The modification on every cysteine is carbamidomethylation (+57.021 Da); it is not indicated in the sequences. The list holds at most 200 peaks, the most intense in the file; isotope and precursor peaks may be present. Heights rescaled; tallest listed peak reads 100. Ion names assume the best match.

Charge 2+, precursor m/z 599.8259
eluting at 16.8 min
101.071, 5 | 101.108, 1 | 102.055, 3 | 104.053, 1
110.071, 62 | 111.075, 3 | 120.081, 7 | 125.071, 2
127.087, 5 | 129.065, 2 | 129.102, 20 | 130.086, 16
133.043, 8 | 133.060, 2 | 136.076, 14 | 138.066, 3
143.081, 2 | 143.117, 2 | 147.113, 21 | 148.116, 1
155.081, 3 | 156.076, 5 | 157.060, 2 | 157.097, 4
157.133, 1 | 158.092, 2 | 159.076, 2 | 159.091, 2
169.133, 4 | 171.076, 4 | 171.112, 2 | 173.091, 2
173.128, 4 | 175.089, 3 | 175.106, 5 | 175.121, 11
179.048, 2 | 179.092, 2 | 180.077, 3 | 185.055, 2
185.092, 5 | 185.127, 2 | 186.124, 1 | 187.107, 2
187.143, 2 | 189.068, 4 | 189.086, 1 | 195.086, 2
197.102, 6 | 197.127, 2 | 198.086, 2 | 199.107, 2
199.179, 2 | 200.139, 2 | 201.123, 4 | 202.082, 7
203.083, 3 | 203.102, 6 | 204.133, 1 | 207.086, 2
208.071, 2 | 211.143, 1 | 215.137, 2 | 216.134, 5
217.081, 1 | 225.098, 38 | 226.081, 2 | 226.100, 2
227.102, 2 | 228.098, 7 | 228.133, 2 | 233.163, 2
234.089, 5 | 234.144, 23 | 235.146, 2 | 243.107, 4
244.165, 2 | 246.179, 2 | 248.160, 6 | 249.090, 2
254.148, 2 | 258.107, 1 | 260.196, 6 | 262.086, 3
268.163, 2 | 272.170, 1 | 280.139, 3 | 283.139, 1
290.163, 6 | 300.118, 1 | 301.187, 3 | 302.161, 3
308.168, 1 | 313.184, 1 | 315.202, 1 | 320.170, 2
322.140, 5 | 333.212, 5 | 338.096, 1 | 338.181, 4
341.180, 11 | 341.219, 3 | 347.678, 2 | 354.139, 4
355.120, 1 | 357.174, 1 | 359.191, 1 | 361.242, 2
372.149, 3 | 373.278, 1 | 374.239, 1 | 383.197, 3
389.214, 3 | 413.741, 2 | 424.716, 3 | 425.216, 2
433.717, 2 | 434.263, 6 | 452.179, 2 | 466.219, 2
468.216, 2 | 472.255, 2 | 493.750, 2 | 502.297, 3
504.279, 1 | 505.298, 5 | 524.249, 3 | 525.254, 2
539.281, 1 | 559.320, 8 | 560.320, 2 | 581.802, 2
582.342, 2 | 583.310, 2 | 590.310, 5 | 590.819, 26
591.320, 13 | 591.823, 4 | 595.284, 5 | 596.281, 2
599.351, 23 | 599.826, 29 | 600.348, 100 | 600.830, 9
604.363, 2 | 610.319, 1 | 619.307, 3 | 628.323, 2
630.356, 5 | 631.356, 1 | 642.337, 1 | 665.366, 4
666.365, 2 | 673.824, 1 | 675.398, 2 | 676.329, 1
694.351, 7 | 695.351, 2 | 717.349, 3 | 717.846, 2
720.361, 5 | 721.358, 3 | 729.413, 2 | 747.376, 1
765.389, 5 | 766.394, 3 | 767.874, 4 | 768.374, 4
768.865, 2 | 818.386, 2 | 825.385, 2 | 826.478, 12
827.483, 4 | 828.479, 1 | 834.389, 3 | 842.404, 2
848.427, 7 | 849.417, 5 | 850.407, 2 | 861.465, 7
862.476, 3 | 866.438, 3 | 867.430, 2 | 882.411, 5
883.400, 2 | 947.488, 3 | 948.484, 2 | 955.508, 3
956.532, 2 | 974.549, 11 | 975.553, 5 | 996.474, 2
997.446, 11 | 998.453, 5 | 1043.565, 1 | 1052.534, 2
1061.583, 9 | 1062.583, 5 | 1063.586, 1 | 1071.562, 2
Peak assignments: 147.113: y1 +K; 234.144: y2 +S; 333.212: y3 +V; 434.263: y4 +T; 505.298: y5 +A; 604.363: y6 +V; 675.398: y7 +A; 861.465: y9 +GE; 974.549: y10 +L; 1061.583: y11 +S; 225.098: b2 +HS; 338.181: b3 +L; 524.249: b5 +GE; 595.284: b6 +A; 694.351: b7 +V; 347.678: b7++; 765.389: b8 +A; 383.197: b8++; 866.438: b9 +T; 433.717: b9++; 1052.534: b11 +VS; 129.102: y1-H2O; 130.086: y1-NH3; 216.134: y2-H2O; 315.202: y3-H2O; 956.532: y10-H2O; 1043.565: y11-H2O; 207.086: b2-H2O; 320.170: b3-H2O; 747.376: b8-H2O; 848.427: b9-H2O; 424.716: b9-H2O++; 947.488: b10-H2O; 197.102: a2; 590.819: precursor-H2O++; 599.826: precursor++; 143.117: internal LG-CO; 155.081: internal AT-H2O; 171.112: internal LG; 173.091: internal AT; 173.128: internal SL-CO; 187.107: internal VS; 201.123: internal SL; 258.107: internal GEA; 357.174: internal GEAV; 359.191: internal ATVS; 101.108: imm K; 102.055: imm E; 110.071: imm H; 111.075: imm H isotope; 148.116: y1 isotope; 226.100: b2 isotope; 235.146: y2 isotope; 425.216: b9-H2O++ isotope; 525.254: b5 isotope; 591.320: precursor-H2O++ isotope; 591.823: precursor-H2O++ 2nd isotope; 695.351: b7 isotope; 766.394: b8 isotope; 862.476: y9 isotope; 948.484: b10-H2O isotope; 975.553: y10 isotope; 1062.583: y11 isotope; 1063.586: y11 2nd isotope
Suggested sequence: HSLGEAVATVSK (0.99)
Chemical formula: C51H87N15O18; Monoisotopic mass: 1197.6354 Da; Precursor error: +1.6 ppm; Explained intensity: 45%; Observed mass: 1197.637 Da; Specificity: one end was not made by the enzyme; Order not shown by the fragments: G4-E5

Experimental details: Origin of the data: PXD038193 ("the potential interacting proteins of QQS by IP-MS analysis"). Sampled organism(s): Arabidopsis thaliana. Conditions of this sample: material: anthers; time: flower stage 12-15; genotype: QQS overexpression (35S:QQS-Flag); extract: anti-FLAG immunoprecipitation. The protein sample was treated with trypsin for digestion. Instrument: LTQ; fragmentation: HCD.